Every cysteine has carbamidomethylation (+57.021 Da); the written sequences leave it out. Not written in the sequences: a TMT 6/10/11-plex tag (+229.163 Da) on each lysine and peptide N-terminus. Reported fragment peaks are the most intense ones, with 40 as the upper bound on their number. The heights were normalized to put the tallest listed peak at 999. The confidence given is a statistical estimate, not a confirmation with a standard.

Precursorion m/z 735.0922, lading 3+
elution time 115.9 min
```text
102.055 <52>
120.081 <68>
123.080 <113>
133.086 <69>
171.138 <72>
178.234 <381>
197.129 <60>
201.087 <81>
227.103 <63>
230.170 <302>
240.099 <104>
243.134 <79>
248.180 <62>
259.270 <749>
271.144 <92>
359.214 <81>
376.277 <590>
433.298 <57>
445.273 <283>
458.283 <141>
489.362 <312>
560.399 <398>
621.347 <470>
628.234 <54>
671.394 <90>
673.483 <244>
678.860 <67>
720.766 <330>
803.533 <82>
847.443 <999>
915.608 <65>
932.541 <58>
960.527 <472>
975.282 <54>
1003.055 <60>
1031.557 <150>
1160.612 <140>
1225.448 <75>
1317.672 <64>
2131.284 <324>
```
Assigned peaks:
- y1 +K, 376.277
- y2 +I, 489.362
- y3 +A, 560.399
- y4 +L, 673.483
- y6 +LE, 915.608
- b1 +E, 359.214
- b2 +V, 458.283
- b3 +Y, 621.347
- b5 +PE, 847.443
- b6 +L, 960.527
- b7 +A, 1031.557
- b8 +E, 1160.612
- int AE, 201.087
- int PE, 227.103
- int EL, 243.134
- imm. E, 102.055
- cleaved tag, 230.170
Putative peptide: EVYPELAEQLELAIK
How sure: very high
Alternative assignments: none found
Mods: only the fixed ones
Monoisotopic mass: 2202.2553 Da
Mass error: -0.3 ppm
Intensity explained: 58%
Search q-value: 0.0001
Taxon: Bacillus subtilis
Precursor neutral mass: 2202.255 Da

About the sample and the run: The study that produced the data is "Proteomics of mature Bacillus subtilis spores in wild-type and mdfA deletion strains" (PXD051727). Sample species: Bacillus subtilis PY79. Conditions of this sample: strain: PY79; material: mature spores; extract: high pH reversed-phase peptide fraction; fraction: 3. Cleaved with trypsin. The instrument was Orbitrap Fusion.